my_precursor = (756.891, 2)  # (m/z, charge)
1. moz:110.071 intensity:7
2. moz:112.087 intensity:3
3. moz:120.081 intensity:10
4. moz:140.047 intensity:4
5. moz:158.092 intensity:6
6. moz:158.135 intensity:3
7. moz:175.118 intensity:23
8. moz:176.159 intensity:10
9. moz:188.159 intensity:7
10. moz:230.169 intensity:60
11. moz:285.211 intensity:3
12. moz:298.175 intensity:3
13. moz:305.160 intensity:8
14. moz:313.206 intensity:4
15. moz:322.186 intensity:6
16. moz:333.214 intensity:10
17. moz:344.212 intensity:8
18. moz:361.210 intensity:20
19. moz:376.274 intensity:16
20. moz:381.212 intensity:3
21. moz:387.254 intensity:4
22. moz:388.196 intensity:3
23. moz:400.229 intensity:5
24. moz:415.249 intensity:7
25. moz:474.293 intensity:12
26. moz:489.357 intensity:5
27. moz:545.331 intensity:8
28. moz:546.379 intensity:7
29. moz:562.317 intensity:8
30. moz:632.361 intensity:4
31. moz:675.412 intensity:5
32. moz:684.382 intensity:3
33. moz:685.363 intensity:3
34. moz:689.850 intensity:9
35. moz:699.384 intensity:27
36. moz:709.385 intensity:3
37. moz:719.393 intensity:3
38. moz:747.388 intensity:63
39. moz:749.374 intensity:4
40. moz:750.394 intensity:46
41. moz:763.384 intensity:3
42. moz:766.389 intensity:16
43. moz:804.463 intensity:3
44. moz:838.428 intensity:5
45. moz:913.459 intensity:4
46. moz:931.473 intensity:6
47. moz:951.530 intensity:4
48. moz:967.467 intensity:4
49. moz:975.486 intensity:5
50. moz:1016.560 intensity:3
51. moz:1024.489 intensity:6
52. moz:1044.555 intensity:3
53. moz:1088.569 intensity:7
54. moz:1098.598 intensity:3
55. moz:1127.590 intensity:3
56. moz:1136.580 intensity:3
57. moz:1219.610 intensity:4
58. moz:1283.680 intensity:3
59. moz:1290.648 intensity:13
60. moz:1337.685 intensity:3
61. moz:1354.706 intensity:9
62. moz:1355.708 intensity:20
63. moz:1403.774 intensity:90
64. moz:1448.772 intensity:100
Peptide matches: {"[TMT6plex]-MLASDPSLM[Oxidation]FR": 0.99}
Elemental formula: C63[13C]4H110N15[15N]O19S2 | Cleavages seen: 9 of 10 | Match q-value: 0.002 | Protein match: Uncharacterized protein (NEMVEDRAFT_v1g215413, A7SPH4) | Taxon: Nematostella vectensis | Neutral mass: 1511.767 Da | Residues whose order the peaks leave open: P6-S7
Peaks accounted for: 112.087 is immonium R-NH3, 120.081 is immonium F, 158.092 is y1-NH3, 175.118 is y1, 230.169 is intact tag, 298.175 is PSL internal, 305.160 is y2-NH3, 322.186 is y2, 333.214 is a1, 361.210 is b1, 474.293 is b2, 545.331 is b3, 632.361 is b4, 719.393 is a5, 747.388 is b5, 766.389 is y6, 913.459 is b7-H2O, 931.473 is b7, 975.486 is y9-CH4SO, 1016.560 is a8, 1044.555 is b8, 1088.569 is y10-CH4SO, 1127.590 is b9-CH4SO

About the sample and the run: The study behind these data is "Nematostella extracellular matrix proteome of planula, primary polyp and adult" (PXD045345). The sample originates from Nematostella vectensis. Sample details: material: decellularized mesoglea (extracellular matrix). For digestion, trypsin was used. The spectra were recorded on Q Exactive.